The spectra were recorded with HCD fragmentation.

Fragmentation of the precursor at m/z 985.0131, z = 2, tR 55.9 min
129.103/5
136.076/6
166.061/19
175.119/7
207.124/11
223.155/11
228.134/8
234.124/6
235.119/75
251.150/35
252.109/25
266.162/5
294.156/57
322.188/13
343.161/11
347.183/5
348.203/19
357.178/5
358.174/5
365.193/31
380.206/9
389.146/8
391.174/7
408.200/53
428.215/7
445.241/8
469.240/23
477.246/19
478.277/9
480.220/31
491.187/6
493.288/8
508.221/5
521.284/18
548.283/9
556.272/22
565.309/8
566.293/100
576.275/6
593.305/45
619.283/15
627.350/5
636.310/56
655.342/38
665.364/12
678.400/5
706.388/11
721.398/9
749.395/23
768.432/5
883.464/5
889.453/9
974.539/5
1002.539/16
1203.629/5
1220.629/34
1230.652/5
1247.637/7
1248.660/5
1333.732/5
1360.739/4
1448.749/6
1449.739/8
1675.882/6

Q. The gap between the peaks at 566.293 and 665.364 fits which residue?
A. Observed 99.071, residue mass 99.068, matched to valine (V).

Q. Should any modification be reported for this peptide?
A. Yes, namely carbamylation on the N-terminus.

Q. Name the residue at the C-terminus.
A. It is alanine (A).

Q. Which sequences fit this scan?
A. (carb)-IHNIDIPTTQQVPHIEA [0.99]

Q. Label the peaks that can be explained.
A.
* 566.293 = y5
* 235.119 = internal-PH
* 294.156 = b2
* 636.310 = b5
* 408.200 = b3
* 655.342 = internal-PTTQQV
* 251.150 = internal-HI
* 1220.629 = y11
* 480.220 = internal-HNID
* 365.193 = internal-HNI
* 252.109 = internal-HN
* 749.395 = b6
* 469.240 = y4
* 556.272 = internal-PTTQQ
* 348.203 = internal-PHI
* 477.246 = internal-PHIE
* 521.284 = b4
* 619.283 = b5-NH3
* 665.364 = y6
* 207.124 = internal-PH-CO
* 223.155 = internal-HI-CO
* 343.161 = internal-NID
* 380.206 = a3
* 721.398 = a6
* 548.283 = y5-H2O
* 228.134 = internal-NI
* 493.288 = a4
* 391.174 = b3-NH3
* 428.215 = internal-PTTQ
* 1448.749 = y13
* 1675.882 = y15
* 129.103 = a1
* 266.162 = a2
* 358.174 = internal-TQQ